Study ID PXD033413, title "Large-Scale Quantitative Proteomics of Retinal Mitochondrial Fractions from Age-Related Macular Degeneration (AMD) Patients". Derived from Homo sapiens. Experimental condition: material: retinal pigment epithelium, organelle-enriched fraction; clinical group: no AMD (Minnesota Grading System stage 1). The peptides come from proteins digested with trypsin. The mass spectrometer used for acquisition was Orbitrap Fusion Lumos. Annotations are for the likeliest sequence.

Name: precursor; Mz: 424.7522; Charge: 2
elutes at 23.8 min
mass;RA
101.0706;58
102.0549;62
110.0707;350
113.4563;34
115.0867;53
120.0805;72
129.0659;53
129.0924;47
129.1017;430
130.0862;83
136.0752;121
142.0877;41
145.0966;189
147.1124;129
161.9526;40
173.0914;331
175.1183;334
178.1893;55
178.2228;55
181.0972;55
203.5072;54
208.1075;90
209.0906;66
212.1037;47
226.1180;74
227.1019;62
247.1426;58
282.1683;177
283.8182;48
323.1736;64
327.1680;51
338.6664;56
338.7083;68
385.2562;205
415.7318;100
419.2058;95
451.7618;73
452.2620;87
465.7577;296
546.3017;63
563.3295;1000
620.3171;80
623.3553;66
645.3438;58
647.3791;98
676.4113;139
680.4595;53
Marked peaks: 175.1183 y(1); 563.3295 y(4); 282.1683 y(4) 2+; 676.4113 y(5); 338.7083 y(5) 2+; 173.0914 b(2); 145.0966 a(2); 136.0752 Y immonium
Interpretation: TAIPYKR (95%)
Mods: none
Precursor mass error: -2.0 ppm
Explained intensity: 40%
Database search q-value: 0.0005
Observed mass: 847.490 Da